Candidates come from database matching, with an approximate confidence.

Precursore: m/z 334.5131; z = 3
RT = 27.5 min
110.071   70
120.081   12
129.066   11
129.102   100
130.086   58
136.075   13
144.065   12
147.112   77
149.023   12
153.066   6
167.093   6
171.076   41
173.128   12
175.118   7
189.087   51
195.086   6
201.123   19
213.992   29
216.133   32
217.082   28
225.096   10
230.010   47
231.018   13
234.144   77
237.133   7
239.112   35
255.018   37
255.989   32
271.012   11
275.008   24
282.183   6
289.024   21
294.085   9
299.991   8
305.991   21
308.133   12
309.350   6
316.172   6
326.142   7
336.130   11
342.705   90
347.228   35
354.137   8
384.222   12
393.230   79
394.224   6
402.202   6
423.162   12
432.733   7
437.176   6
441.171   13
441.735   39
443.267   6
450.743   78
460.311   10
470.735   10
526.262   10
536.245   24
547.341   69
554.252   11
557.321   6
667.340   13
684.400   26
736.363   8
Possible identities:
#1 TDTHSLLSK 99%
Modifications: none
Monoisotopic mass: 1000.5189 Da
Error: -1.4 ppm
Intensity explained: 67%
Source protein: Ethanolamine-phosphate phospho-lyase (ETNPPL, Q8TBG4)
Position in protein: 487-495
Organism: Homo sapiens
Measured neutral mass: 1000.517 Da
Order not shown by the fragments: none
Fragment ions:
147.112 → y1 +K
234.144 → y2 +S
347.228 → y3 +L
460.311 → y4 +L
547.341 → y5 +S
684.400 → y6 +H
342.705 → y6(2+)
393.230 → y7(2+) +T
450.743 → y8(2+) +D
217.082 → b2 +TD
129.102 → y1-18
130.086 → y1-17
216.133 → y2-18
384.222 → y7-18(2+)
441.735 → y8-18(2+)
437.176 → b4-18
189.087 → a2
173.128 → internal-SL-28
201.123 → internal-SL
225.096 → internal-HS
239.112 → internal-TH
308.133 → internal-THS-18
326.142 → internal-THS
336.130 → internal-DTH-18
354.137 → internal-DTH
441.171 → internal-DTHS
110.071 → imm(H)

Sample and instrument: Source organism: Homo sapiens. Fragmentation technique: HCD.